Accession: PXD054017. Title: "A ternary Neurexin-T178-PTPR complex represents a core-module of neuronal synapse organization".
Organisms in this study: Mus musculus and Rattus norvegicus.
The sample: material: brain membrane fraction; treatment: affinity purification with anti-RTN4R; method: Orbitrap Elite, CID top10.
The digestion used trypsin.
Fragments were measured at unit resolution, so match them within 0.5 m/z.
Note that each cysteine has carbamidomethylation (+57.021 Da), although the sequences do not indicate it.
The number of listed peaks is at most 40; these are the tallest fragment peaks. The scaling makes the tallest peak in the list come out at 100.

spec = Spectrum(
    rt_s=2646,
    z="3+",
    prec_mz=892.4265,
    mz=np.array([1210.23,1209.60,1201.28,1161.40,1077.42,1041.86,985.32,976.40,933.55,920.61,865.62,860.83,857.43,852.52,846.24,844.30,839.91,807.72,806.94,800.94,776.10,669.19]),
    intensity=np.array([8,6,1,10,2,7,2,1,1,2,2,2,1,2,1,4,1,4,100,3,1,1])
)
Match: GSLPPAALESSDSTNTTIEDEDAKAR
How sure: high
Close rivals: none found
PTMs: none
Formula: C109H179N31O47
Mass error: +0.3 ppm
Matched intensity: 78%
Bond coverage: 5 of 25
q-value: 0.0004
From protein: calcium/calmodulin-dependent protein kinase (Camk2b, A0A8I5ZX82)
Location: 528-553
Species: Rattus norvegicus
Precursor neutral mass: 2674.258 Da
Matched peaks:
806.94	y23^3
920.61	y17^2
1041.86	y19^2
1077.42	y20^2
1161.40	y22^2
1209.60	y23^2